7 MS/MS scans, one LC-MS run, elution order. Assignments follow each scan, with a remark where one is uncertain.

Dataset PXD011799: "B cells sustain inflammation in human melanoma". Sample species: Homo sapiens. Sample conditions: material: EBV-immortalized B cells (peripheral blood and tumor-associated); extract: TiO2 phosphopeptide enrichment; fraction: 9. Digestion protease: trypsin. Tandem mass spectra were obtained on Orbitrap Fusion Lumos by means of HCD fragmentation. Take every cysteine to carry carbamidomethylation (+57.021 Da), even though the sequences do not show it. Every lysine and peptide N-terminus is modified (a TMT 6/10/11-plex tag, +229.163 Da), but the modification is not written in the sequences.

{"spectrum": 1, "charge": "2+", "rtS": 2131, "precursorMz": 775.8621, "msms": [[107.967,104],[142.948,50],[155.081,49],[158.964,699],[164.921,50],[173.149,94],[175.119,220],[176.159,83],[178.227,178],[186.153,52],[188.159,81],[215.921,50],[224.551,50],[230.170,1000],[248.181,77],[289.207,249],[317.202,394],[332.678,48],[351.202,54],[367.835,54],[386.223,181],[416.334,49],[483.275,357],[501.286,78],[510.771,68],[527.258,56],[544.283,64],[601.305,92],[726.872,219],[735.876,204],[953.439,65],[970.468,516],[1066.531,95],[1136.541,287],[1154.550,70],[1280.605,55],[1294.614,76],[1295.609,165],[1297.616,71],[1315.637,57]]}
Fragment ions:
  175.119 y1
  544.283 y6
  601.305 y7
  970.468 y11
  317.202 b1
  527.258 y6-NH3
  953.439 y11-NH3
  1136.541 y13-H3PO4
  483.275 b3-H3PO4
  289.207 a1
  726.872 precursor-H3PO4^2
  230.170 tag ion
Candidate: SPS[Phospho]PGSQGPAGSGR
Estimated confidence: 0.90
Mods: phosphorylation on S3 | Elemental formula: C57[13C]4H101N19[15N]O25P | Cleavages seen: 5 of 13 | Protein: Isoform 4 of RNA polymerase II subunit A C-terminal domain phosphatase (CTDP1, Q9Y5B0-4) | Residues: 831-844 | Measured neutral mass: 1549.710 Da | Order not fixed by the main ion series: P2-S3, P4-Q7, P9-G13

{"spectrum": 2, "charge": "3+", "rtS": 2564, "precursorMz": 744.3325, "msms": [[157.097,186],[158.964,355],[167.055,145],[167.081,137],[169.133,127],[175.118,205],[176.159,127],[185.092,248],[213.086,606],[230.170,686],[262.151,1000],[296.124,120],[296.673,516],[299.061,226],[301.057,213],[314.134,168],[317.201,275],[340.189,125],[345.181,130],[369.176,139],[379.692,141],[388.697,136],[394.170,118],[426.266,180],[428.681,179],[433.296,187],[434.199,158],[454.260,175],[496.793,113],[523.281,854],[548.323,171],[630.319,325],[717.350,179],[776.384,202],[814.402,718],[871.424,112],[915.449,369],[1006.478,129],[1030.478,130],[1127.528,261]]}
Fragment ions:
  175.118 y1
  262.151 y2
  434.199 y4
  630.319 y6
  717.350 y7
  814.402 y8
  915.449 y9
  1030.478 y10
  1127.528 y11
  317.201 b1
  454.260 b2
  523.281 b3-H3PO4
  394.170 b5-H2O^2
  1006.478 b8-H3PO4
  426.266 a2
  157.097 int(VG)
  167.081 int(PS-H2O)
  185.092 int(PS)
  213.086 int(PD)
  296.124 int(PDT-H2O)
  314.134 int(PDT)
  369.176 int(PSSP)
  230.170 tag ion
Candidate: SHS[Phospho]PSSPDPDTPSPVGDSR
Estimated confidence: 0.80
Alternatives: SHSPSS[Phospho]PDPDTPSPVGDSR (0.15)
The doubt is over which residue is modified.
Protein: Stromal interaction molecule 1 (STIM1, Q13586) | Residues: 616-634 | Measured neutral mass: 2229.976 Da

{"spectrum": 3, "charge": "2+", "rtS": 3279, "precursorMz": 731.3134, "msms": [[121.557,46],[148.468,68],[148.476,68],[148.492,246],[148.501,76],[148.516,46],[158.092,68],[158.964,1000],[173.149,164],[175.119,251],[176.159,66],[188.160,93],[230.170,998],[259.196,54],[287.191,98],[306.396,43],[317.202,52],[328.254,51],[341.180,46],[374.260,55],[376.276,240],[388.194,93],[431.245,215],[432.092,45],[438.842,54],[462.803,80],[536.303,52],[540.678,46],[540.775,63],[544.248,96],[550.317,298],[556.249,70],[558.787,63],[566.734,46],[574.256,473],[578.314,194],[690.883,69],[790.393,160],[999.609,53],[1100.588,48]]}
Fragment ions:
  175.119 y1
  287.191 b1
  431.245 b3
  578.314 b4
  790.393 b6
  158.092 y1-NH3
  388.194 y4-H3PO4
  574.256 y6-H3PO4
  259.196 a1
  550.317 a4
  230.170 tag ion
Candidate: GSGFPDGEGSS[Phospho]R
Estimated confidence: 0.60
Alternatives: GSGFPDGEGS[Phospho]SR (0.40)
The doubt is over which residue is modified.
Protein: Leukosialin (SPN, P16150) | Residues: 327-338 | Measured neutral mass: 1460.612 Da

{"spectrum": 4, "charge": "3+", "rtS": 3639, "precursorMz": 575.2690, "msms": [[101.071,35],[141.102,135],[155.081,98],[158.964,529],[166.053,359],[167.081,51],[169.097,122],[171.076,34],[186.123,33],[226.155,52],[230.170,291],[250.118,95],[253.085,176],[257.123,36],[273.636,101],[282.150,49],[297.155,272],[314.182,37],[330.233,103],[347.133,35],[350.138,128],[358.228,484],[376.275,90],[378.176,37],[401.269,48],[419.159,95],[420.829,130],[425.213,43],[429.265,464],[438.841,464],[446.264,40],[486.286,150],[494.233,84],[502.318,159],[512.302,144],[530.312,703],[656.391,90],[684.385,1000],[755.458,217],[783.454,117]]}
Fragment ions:
  166.053 y1
  253.085 y2
  350.138 y3
  358.228 b1
  429.265 b2
  530.312 b3
  684.385 b5
  783.454 b6
  419.159 y4-H3PO4
  512.302 b3-H2O
  330.233 a1
  401.269 a2
  502.318 a3
  656.391 a5
  755.458 a6
  141.102 int(PA-CO)
  155.081 int(PG)
  169.097 int(PA)
  257.123 int(QQ)
  297.155 int(PAQ)
  425.213 int(PAQQ)
  101.071 Q immonium
  230.170 tag ion
Candidate: QATPGVPAQQS[Phospho]PSM[Oxidation]
Estimated confidence: 0.99
Mods: phosphorylation on S11 and oxidation on M14 | Elemental formula: C66[13C]4H116N18[15N]O27PS | Cleavages seen: 8 of 13 | Protein: Lysine-specific histone demethylase 1A (KDM1A, O60341) | Residues: 839-852 | Measured neutral mass: 1722.785 Da | Order not fixed by the main ion series: P4-G5, P7-S11

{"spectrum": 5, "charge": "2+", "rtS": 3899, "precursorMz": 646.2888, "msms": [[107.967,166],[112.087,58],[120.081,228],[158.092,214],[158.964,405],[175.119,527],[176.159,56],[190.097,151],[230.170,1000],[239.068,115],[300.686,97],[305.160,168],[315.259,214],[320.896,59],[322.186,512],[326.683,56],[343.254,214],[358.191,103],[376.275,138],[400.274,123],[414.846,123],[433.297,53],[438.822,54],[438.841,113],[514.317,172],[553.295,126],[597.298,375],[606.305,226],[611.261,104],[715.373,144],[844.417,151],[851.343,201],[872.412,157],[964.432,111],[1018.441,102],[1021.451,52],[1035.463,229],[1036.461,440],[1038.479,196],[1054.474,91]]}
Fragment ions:
  175.119 y1
  322.186 y2
  611.261 y4
  343.254 b1
  400.274 b2
  514.317 b3
  158.092 y1-NH3
  305.160 y2-NH3
  851.343 y7-H3PO4
  872.412 b6-H3PO4
  315.259 a1
  597.298 precursor-H3PO4^2
  112.087 R-NH3 immonium
  120.081 F immonium
  230.170 tag ion
Candidate: LGNS[Phospho]CEFR
Estimated confidence: 0.99
Mods: phosphorylation on S4 | Elemental formula: C48[13C]4H84N14[15N]O19PS | Cleavages seen: 6 of 7 | Protein: Double-stranded RNA-specific adenosine deaminase (ADAR, P55265) | Residues: 626-633 | Measured neutral mass: 1290.563 Da | Order not fixed by the main ion series: C5-E6

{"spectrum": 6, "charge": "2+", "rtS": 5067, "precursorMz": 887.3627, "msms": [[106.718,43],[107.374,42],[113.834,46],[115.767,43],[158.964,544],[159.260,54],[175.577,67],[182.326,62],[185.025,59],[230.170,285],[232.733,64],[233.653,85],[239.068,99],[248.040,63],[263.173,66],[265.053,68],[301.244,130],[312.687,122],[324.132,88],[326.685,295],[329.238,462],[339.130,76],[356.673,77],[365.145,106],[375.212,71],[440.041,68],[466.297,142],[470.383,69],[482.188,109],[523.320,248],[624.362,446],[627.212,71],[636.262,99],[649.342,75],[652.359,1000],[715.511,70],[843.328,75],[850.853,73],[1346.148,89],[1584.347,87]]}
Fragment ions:
  329.238 b1
  466.297 b2
  523.320 b3
  652.359 b4
  301.244 a1
  624.362 a4
  324.132 int(HGE)
  230.170 tag ion
Candidate: VHGEPTS[Phospho]DLS[Phospho]DID
Estimated confidence: 0.55
Alternatives: VHGEPT[Phospho]SDLS[Phospho]DID (0.25); VHGEPT[Phospho]S[Phospho]DLSDID (0.10)
The doubt is over which residue is modified.
Protein: Bromodomain-containing protein 1 (BRD1, O95696) | Residues: 1046-1058 | Measured neutral mass: 1772.711 Da

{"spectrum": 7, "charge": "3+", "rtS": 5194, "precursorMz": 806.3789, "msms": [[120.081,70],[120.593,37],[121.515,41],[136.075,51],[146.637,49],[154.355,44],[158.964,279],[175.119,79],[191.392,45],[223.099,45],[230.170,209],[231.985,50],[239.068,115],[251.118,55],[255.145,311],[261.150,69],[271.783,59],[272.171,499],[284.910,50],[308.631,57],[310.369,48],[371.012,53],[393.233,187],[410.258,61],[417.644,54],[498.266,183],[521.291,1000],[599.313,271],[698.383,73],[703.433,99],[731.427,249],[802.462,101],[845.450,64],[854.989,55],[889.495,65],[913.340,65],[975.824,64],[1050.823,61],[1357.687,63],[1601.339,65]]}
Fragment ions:
  175.119 y1
  272.171 y2
  498.266 y4
  599.313 y5
  698.383 y6
  845.450 y7
  393.233 b1
  521.291 b2
  731.427 b4
  802.462 b5
  889.495 b6
  255.145 y2-NH3
  703.433 a4
  120.081 F immonium
  136.075 Y immonium
  230.170 tag ion
Candidate: YQPLASTAS[Phospho]DNDFVTPEPR
Estimated confidence: 0.60
Alternatives: YQPLAST[Phospho]ASDNDFVTPEPR (0.35)
The doubt is over which residue is modified.
Protein: Condensin complex subunit 1 (NCAPD2, Q15021) | Residues: 1325-1343 | Measured neutral mass: 2416.115 Da